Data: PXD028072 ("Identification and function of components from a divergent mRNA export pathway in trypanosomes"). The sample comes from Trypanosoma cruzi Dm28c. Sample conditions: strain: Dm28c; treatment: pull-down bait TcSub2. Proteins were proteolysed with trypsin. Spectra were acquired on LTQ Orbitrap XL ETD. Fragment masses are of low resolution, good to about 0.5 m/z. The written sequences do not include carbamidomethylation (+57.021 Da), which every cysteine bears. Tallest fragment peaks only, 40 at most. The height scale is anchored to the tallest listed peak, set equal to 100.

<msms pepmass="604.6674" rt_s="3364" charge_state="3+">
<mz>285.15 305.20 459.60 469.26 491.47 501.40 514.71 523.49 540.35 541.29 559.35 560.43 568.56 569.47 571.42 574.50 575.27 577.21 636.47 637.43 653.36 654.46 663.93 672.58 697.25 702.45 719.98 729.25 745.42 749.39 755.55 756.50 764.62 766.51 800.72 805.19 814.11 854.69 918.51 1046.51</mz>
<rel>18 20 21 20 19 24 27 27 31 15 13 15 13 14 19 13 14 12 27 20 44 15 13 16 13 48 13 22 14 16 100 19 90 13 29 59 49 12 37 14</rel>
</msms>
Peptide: NAVALAILQSENSPVSAK - firm, 99%
Mods: none
Molecular formula: C78H134N22O27
Error: +0.8 ppm
Intensity explained: 69%
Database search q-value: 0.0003
Observed mass: 1810.980 Da
Residues the ladder does not order: N1-A2, N12-S13, P14-V15, S16-K18
Fragment ions: {"b3": 285.15, "y3": 305.20, "b5": 469.26, "b10²⁺": 491.47, "y5": 501.40, "b6": 540.35, "b6 M+1": 541.29, "y11-H2O²⁺ or y6-NH3": 571.42, "b7": 653.36, "b7 M+1": 654.46, "y13²⁺": 672.58, "y7": 702.45, "y14-H2O²⁺": 719.98, "y14²⁺": 729.25, "b15-H2O²⁺": 745.42, "y15-H2O²⁺": 755.55, "y15²⁺": 764.62, "b8": 766.51, "y16-H2O²⁺": 805.19, "y16²⁺": 814.11, "y9": 918.51, "y10": 1046.51}